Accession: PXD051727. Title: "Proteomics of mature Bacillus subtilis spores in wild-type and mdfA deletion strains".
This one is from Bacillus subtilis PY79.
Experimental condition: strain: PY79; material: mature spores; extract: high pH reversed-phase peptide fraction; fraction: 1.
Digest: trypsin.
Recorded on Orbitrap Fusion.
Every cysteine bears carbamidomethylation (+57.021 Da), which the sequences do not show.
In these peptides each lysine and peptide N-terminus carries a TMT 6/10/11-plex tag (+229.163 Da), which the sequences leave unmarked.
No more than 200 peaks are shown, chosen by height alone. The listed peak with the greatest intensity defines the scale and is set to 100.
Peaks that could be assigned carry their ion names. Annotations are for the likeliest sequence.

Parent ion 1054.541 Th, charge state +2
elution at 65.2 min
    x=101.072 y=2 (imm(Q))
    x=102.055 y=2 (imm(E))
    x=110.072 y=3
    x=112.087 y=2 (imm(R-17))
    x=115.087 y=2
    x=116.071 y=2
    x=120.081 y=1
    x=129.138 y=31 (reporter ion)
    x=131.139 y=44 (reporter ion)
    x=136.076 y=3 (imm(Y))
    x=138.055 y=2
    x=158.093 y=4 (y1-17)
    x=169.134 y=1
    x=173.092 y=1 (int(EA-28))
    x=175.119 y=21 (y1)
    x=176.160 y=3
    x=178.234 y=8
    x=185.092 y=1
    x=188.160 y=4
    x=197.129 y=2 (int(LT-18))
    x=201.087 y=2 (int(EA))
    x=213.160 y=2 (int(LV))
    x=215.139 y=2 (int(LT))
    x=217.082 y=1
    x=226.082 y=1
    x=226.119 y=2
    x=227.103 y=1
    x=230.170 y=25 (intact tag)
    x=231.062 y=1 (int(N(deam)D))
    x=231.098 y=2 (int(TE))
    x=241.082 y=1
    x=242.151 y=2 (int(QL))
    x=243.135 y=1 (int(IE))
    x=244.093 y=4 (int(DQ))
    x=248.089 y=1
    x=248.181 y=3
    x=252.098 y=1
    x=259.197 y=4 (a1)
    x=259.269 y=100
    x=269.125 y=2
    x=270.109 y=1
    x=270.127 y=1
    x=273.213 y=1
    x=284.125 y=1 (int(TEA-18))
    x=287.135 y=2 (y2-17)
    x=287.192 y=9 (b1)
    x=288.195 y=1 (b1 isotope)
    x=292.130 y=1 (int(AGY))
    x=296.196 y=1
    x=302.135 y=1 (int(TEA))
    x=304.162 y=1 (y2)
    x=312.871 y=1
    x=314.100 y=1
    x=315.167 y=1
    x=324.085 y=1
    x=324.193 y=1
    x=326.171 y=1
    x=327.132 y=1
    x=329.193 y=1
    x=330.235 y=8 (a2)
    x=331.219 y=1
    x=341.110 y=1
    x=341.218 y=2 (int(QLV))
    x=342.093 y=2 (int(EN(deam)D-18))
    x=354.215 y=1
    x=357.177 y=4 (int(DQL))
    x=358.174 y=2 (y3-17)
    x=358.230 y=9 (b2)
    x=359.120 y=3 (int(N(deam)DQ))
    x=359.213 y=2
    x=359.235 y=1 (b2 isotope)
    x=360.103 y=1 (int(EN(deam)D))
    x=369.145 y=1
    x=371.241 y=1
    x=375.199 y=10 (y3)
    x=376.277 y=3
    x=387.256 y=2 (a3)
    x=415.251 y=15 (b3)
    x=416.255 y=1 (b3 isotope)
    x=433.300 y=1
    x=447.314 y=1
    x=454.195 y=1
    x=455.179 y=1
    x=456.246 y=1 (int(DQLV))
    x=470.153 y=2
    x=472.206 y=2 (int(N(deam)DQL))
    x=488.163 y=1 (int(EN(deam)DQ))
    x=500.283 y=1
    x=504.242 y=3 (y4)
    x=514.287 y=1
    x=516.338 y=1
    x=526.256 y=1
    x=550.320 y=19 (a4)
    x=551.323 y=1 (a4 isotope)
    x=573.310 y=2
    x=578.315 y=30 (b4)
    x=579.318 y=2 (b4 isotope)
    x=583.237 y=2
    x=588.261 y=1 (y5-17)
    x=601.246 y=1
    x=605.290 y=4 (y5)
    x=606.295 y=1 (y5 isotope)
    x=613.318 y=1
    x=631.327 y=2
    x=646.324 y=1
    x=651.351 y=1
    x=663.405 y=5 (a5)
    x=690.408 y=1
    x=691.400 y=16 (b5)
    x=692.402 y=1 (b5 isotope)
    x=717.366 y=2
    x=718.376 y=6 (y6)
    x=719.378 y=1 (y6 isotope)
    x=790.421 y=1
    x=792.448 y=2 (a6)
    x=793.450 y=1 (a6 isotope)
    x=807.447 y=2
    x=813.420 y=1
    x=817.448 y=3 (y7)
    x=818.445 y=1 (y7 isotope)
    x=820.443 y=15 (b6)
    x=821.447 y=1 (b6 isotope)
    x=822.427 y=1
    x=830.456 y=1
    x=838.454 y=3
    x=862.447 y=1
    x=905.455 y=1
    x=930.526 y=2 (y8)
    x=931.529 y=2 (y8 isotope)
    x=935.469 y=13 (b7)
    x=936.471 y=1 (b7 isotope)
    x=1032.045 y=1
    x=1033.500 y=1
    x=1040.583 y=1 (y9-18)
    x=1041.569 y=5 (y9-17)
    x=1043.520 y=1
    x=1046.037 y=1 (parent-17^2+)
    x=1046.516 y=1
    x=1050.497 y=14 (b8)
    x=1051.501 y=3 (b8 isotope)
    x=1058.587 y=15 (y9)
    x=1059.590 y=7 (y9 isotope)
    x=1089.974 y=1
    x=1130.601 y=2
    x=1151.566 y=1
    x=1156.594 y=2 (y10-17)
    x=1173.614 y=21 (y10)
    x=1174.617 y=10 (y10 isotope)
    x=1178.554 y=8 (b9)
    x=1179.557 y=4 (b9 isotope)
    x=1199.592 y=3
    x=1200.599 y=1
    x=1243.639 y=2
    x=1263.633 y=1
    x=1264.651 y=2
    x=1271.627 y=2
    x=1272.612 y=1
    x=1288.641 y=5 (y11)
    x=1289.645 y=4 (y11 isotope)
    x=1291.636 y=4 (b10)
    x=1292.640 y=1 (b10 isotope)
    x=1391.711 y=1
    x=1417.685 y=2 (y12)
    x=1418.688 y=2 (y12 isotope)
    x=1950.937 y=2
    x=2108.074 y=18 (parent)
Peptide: GAGYIEN(deam)DQLVLTEAER (0.99)
Elemental formula: C88[13C]4H147N22[15N]O33
Monoisotopic mass: 2107.0636 Da
From protein: Small, acid-soluble spore protein O (sspO, P71031)